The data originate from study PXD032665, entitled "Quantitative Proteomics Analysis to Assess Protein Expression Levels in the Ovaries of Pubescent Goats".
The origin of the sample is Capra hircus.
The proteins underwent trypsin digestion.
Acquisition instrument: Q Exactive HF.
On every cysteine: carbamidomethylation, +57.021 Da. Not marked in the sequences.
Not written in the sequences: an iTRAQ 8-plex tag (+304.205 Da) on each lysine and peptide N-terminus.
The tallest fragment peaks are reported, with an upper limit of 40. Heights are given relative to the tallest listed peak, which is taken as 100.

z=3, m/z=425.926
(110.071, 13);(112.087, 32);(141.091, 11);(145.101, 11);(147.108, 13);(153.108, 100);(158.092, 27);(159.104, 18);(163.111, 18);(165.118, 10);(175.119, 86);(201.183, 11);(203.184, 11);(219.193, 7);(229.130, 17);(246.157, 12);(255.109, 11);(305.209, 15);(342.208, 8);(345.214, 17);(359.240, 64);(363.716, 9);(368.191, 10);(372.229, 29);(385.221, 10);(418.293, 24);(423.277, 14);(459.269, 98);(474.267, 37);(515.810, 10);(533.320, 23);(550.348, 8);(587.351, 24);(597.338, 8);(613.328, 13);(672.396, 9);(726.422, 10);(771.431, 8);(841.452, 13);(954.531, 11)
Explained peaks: 175.119 = y_1 +R, 246.157 = y_2 +A, 359.240 = y_3 +L, 474.267 = y_4 +D, 587.351 = y_5 +L, 372.229 = y_6 2+ +R, 418.293 = b_1 +L, 533.320 = b_2 +D, 345.214 = b_3 2+ +R, 459.269 = b_5 2+ +LD, 515.810 = b_6 2+ +L, 158.092 = y_1-NH3, 229.130 = y_2-NH3, 342.208 = y_3-NH3, 726.422 = y_6-NH3, 363.716 = y_6-NH3 2+, 841.452 = y_7-NH3, 672.396 = b_3-NH3, 385.221 = internal DRL, 112.087 = imm. R-NH3
Candidate sequences:
1. LDRLDLAR (firm)
Modifications: only the fixed ones
Chemical formula: C48[13C]7H98N17[15N]O16
Matched intensity: 64%
Bonds covered: 7 of 7
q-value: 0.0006
Measured neutral mass: 1274.756 Da
Order taken from the database: none